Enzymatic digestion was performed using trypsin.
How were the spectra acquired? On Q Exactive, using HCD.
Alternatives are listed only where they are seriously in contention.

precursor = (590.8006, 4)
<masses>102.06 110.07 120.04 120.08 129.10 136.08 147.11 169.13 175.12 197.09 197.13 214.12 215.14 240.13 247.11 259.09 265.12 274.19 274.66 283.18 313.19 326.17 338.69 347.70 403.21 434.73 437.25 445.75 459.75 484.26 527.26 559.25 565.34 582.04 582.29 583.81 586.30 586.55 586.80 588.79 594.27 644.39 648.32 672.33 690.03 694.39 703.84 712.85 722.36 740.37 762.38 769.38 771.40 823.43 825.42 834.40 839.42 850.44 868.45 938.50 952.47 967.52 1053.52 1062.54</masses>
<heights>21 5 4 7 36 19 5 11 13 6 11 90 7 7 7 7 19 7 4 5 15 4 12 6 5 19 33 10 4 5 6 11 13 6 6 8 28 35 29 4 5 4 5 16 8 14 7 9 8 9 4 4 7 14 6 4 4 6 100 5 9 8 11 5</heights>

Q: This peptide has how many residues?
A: The peptide is 18 residues long.

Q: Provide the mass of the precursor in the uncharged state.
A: That works out to 2359.173 Da: (m/z − 1.00728) × 4.

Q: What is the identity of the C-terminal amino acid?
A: That is arginine (R).

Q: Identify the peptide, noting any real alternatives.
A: EYYRKPVEELTEEEKYVR
Estimated confidence: 0.99

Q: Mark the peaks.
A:
  102.06 a1
  136.08 immonium Y
  169.13 internal-PV-CO
  175.12 y1
  197.13 internal-PV
  215.14 internal-LT
  259.09 internal-EE
  265.12 a2
  274.19 y2
  274.66 y4-NH3++
  283.18 y4++
  326.17 internal-PVE
  338.69 y5-H2O++
  347.70 y5++
  403.21 y6-H2O++
  437.25 y3
  459.75 b7-H2O++
  527.26 y8++
  565.34 y4
  583.81 y9++
  586.30 parent-H2O++++
  586.55 parent-NH3++++
  586.80 parent-NH3++++ 13C
  588.79 b9-H2O++
  594.27 b4-H2O
  648.32 y10++
  690.03 y16+++
  694.39 y5
  703.84 y11-H2O++
  712.85 y11++
  722.36 b5-H2O
  740.37 b5
  762.38 y12++
  769.38 b12++
  823.43 y6
  952.47 y7
  1053.52 y8

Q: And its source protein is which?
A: Small ribosomal subunit protein uS7m (MRPS7, Q9Y2R9), residues 49 to 66.

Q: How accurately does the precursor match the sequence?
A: We calculate m/z 590.7997, so the error is +1.6 ppm.

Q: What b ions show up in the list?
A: b5 and b12.